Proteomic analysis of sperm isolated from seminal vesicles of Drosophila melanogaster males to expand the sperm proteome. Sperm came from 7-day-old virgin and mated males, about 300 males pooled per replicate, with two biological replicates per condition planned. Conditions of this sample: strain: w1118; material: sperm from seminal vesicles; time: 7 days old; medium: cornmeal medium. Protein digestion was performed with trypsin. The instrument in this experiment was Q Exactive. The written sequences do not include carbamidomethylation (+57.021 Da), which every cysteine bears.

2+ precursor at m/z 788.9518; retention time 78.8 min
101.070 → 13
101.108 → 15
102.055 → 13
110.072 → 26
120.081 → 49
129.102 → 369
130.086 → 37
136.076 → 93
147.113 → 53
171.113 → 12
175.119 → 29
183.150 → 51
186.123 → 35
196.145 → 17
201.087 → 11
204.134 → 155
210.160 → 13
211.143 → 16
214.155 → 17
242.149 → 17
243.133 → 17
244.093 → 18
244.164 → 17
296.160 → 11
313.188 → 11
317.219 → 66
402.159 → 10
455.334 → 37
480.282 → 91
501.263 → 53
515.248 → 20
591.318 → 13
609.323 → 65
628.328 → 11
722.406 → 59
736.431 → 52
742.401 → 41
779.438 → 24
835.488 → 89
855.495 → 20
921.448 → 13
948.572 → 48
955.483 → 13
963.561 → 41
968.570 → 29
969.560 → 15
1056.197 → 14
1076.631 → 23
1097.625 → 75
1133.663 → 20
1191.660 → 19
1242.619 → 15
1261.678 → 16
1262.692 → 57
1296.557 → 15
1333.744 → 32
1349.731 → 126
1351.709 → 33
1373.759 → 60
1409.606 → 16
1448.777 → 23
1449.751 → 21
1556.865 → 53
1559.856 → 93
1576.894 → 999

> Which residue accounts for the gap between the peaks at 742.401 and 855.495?
A residue mass of 113.084, that of leucine or isoleucine (L/I), matches the observed gap of 113.094.

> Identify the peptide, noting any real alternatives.
KVSADQILLEYLGK
P(correct): 99%

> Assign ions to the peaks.
y1 147.113, y2 204.134, y3 317.219, y4 480.282, y5 609.323, y6 722.406, y7 835.488, y8 948.572, y9 1076.631, y10 1191.660, y11 1262.692, y12 1349.731, y13 1448.777, b5 501.263, b7 742.401, b8 855.495, b9 968.570, b10 1097.625, b12 1373.759, y1-H2O 129.102, y1-NH3 130.086, y2-H2O 186.123, y5-H2O 591.318, b2-H2O 210.160, b2-NH3 211.143, a1 101.108, prec 1576.894, internal SADQ 402.159, imm(Q) 101.070, imm(E) 102.055, imm(Y) 136.076

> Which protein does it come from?
GH11706p (Dmel\CG14355, Q9VFM5), residues 387 to 400.

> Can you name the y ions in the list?
y1, y2, y3, y4, y5, y6, y7, y8, y9, y10, y11, y12 and y13.

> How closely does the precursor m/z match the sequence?
With a calculated m/z of 788.9509, the error comes to +1.2 ppm.

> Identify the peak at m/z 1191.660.
The m/z 1191.660 peak is y10, meaning the last 10 residues (DQILLEYLGK), charge 1+.